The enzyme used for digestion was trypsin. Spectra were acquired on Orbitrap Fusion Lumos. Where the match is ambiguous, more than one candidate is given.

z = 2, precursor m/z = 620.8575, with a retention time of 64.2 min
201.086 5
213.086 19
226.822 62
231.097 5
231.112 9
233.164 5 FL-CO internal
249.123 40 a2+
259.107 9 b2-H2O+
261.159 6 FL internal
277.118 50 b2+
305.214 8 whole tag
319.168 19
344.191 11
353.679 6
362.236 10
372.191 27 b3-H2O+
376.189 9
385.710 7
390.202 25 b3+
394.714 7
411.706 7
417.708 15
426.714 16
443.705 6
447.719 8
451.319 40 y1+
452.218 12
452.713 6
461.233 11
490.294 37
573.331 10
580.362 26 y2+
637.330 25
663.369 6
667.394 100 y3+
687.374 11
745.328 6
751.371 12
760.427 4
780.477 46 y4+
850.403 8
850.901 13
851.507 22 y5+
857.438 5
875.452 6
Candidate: EFLALSEK[+304.2071], confident, 99%
Monoisotopic mass: 1239.7035 Da; Error: -2.5 ppm; Intensity explained: 51%; Backbone bonds with an ion: 6 of 7; From protein: ATP synthase epsilon chain (atpC, Q6MGM8); Measured neutral mass: 1239.700 Da; Residues the ladder does not order: E1-F2